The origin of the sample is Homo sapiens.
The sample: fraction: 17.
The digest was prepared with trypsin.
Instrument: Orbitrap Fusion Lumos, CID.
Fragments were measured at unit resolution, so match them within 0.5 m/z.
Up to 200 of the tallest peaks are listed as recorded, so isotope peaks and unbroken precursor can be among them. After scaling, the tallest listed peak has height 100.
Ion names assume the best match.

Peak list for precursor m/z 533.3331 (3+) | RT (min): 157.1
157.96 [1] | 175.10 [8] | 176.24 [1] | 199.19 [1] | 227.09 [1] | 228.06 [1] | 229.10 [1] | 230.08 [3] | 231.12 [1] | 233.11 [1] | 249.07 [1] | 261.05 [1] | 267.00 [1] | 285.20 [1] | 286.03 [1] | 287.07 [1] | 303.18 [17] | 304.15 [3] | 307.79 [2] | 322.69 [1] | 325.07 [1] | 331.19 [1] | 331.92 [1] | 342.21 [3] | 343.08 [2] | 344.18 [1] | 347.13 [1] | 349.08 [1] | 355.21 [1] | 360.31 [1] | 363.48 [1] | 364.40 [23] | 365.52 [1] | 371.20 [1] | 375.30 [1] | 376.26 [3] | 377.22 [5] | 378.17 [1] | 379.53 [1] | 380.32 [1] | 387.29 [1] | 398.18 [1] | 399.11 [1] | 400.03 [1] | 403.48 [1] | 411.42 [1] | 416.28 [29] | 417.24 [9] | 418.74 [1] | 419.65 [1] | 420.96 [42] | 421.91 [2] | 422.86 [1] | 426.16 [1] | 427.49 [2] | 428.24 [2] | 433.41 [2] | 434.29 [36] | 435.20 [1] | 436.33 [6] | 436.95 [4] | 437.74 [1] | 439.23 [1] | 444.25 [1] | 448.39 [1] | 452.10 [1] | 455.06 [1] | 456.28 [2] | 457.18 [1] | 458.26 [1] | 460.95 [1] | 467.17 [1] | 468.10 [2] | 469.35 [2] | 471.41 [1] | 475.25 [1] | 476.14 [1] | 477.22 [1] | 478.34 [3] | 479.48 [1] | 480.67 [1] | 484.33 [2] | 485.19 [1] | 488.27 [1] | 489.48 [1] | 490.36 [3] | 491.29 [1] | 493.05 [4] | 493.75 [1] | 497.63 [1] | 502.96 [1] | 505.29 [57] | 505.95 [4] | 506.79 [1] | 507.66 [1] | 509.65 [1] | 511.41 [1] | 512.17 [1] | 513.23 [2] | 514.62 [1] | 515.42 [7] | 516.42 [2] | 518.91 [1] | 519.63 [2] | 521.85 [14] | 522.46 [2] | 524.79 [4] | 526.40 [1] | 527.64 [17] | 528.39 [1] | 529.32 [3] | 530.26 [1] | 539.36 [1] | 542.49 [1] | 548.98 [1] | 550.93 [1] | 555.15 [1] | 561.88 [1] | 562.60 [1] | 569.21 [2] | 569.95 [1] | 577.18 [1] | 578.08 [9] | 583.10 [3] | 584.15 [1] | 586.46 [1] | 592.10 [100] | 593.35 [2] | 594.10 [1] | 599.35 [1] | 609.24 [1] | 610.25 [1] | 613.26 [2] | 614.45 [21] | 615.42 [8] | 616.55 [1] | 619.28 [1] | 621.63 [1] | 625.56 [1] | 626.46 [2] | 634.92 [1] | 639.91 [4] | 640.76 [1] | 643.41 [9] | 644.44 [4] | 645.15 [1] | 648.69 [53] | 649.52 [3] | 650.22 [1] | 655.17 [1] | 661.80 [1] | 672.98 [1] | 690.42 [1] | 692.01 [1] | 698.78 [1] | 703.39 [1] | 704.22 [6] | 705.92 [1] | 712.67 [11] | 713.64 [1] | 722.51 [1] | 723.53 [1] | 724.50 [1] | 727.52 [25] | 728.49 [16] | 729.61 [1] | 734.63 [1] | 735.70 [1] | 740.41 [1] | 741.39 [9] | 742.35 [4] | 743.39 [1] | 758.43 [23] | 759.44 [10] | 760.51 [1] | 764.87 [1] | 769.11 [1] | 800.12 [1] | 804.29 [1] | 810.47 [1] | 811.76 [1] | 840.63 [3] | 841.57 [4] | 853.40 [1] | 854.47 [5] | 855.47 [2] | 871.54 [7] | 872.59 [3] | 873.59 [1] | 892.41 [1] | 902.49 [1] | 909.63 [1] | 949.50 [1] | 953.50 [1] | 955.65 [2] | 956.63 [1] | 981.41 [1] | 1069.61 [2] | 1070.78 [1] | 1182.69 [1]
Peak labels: [(175.10, "y1 +R"), (303.18, "y2 +Q"), (416.28, "y3 +L"), (529.32, "y4 +I"), (643.41, "y5 +N"), (758.43, "y6 +D"), (871.54, "y7 +L"), (436.33, "y7++"), (493.05, "y8++ +L"), (578.08, "y10++ +AV"), (515.42, "b3 +[TMT6plex]-TLA"), (614.45, "b4 +V"), (727.52, "b5 +L"), (364.40, "b5++"), (840.63, "b6 +L"), (420.96, "b6++"), (478.34, "b7++ +D"), (592.10, "b9++ +NI"), (648.69, "b10++ +L"), (712.67, "b11++ +Q"), (741.39, "y6-NH3"), (854.47, "y7-NH3"), (527.64, "p-H2O+++"), (417.24, "y3 M+1"), (516.42, "b3 M+1"), (530.26, "y4 M+1"), (615.42, "b4 M+1"), (644.44, "y5 M+1"), (728.49, "b5 M+1"), (742.35, "y6-NH3 M+1"), (759.44, "y6 M+1"), (855.47, "y7-NH3 M+1"), (872.59, "y7 M+1")]
Ranking: {"[TMT6plex]-TLAVLLDNILQR": "99%"}
Calculated mass: 1596.9766 Da | Explained intensity: 64% | Bonds covered: 10 of 11 | Source protein: Alpha-1,6-mannosylglycoprotein 6-beta-N-acetylglucosaminyltransferase A (MGAT5, Q09328) | Residues: 85-96 | Species: Homo sapiens